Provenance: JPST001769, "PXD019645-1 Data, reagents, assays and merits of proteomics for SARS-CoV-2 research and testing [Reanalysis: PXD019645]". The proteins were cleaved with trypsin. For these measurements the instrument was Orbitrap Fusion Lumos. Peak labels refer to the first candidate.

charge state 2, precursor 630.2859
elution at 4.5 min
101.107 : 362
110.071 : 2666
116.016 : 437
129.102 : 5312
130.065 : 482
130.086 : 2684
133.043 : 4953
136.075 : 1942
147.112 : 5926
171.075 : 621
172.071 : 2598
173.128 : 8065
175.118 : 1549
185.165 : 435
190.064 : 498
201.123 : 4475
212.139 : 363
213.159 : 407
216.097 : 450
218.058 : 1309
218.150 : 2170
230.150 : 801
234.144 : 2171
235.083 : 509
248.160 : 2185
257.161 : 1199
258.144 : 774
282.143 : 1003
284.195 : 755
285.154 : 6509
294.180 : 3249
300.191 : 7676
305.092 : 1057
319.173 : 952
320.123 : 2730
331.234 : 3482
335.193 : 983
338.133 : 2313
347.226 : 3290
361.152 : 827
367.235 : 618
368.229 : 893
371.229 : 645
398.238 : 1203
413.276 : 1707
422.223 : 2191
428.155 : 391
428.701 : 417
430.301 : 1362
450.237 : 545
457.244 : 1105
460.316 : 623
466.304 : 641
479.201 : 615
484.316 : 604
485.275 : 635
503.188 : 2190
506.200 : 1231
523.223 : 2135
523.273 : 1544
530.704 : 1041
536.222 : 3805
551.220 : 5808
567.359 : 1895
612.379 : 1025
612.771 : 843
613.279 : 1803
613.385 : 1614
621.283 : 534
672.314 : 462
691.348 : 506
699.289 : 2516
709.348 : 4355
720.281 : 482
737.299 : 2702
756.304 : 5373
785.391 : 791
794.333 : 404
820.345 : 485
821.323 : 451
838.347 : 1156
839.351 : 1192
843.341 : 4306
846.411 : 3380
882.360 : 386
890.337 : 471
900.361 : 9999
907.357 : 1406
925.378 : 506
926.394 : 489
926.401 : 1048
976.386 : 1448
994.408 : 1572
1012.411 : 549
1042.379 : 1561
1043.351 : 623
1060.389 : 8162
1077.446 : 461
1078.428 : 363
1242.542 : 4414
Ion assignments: 147.11 y(1) +K, 248.16 y(2) +T, 335.19 y(3) +S, 422.22 y(4) +S, 523.27 y(5) +T, 709.35 y(6) +W, 846.41 y(7) +H, 551.22 b(5), 737.30 b(6) +W, 838.35 b(7) +T, 925.38 b(8) +S, 1012.41 b(9) +S, 129.10 y(1)-H2O, 130.09 y(1)-NH3, 230.15 y(2)-H2O, 820.35 b(7)-H2O, 821.32 b(7)-NH3, 994.41 b(9)-H2O, 171.08 a(2), 523.22 a(5), 621.28 prec-H2O++, 101.11 immonium K, 110.07 immonium H, 839.35 b(7) isotope
Assignment: [-17.0265]-QSTNHWTSSTK
Posterior probability: 99%
Modified residues: cyclisation to pyroglutamate on the N-terminus | Calculated monoisotopic mass: 1258.5578 Da | Precursor mass error: -0.5 ppm | Matched intensity: 26% | Stretches of unproven order: Q1-N4